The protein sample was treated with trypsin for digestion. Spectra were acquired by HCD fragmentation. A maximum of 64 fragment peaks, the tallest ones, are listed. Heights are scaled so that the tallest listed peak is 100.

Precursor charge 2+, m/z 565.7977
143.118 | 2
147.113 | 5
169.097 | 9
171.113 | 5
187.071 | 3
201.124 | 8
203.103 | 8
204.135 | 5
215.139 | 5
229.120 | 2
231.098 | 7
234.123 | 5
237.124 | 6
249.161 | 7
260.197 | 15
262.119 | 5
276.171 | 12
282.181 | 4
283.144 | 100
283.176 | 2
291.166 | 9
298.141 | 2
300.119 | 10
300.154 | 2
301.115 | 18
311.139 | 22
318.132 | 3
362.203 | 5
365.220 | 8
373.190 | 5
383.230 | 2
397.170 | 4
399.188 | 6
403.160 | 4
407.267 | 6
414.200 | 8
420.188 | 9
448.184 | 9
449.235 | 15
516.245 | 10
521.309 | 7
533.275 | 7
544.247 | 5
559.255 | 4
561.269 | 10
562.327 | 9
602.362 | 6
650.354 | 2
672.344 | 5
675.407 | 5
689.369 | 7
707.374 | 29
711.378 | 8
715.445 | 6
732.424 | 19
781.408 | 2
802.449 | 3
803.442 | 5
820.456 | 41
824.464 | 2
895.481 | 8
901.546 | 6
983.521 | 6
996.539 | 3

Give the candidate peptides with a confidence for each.
FYLGENFKL (very strong)

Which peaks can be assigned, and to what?
int. LG-CO at 143.118, int. LG at 171.113, int. GE at 187.071, int. NF-CO at 234.123, y2 at 260.197, int. NF at 262.119, int. FK at 276.171, a2 at 283.144, int. LGE at 300.154, int. GEN at 301.115, b2 at 311.139, y3 at 407.267, int. LGEN at 414.200, int. GENF at 448.184, y4 at 521.309, y5 at 650.354, y6-H2O at 689.369, y6 at 707.374, y7-H2O at 802.449, y7 at 820.456, y8 at 983.521
Probable co-eluting peptide: TESVPAITYGLLSASGK (3+), giving y1 at 147.113, y2 at 204.135, b2 at 231.098, y3 at 291.166, b3 at 318.132, y4 at 362.203, y5 at 449.235, y7 at 675.407, y8 at 732.424, y10 at 996.539